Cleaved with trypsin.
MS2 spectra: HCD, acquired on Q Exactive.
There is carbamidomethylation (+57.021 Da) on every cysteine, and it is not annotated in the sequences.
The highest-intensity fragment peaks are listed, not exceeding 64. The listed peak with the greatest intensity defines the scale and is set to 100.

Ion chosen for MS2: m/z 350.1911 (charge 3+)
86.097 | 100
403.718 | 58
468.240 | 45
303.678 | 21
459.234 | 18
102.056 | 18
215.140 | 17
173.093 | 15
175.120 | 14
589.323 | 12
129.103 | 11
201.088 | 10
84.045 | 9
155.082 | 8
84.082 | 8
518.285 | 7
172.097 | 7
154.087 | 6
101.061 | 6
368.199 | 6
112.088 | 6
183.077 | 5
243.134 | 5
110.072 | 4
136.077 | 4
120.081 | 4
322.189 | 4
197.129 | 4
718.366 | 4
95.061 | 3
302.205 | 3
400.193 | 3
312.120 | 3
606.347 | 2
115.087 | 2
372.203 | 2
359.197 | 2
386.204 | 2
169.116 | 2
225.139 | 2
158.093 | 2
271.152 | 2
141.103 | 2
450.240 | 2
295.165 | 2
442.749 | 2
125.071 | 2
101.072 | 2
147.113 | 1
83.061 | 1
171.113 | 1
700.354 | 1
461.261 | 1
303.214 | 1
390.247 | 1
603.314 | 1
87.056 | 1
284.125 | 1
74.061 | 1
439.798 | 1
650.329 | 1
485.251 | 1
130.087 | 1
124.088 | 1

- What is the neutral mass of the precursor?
  It comes to 1047.551 Da, via (m/z − 1.00728) × 3.

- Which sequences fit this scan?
  LEAEAGRFR (confidence 99%)

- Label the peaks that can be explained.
  imm E-H2O at 84.05; imm L/I at 86.10; imm E at 102.06; imm R-NH3 at 112.09; imm F at 120.08; y1-NH3 at 158.09; int EA-CO at 173.09; y1 at 175.12; int EA-H2O at 183.08; int EA at 201.09; a2 at 215.14; b2 at 243.13; y5-NH3++ at 295.17; y5++ at 303.68; y2 at 322.19; y6-H2O++ at 359.20; y6++ at 368.20; y7++ at 403.72; y8-H2O++ at 459.23; y3-NH3 at 461.26; y8++ at 468.24; y4-NH3 at 518.29; y5-NH3 at 589.32; y5 at 606.35; y6-NH3 at 718.37

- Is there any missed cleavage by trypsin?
  1 missed: after R7.

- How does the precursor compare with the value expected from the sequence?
  The calculated m/z comes out at 350.1893, for an error of +5.1 ppm.

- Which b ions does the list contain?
  b2.

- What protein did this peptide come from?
  Plectin (PLEC, Q15149, Homo sapiens), residues 1926 to 1934; the same sequence is also encoded elsewhere (other genes: 1).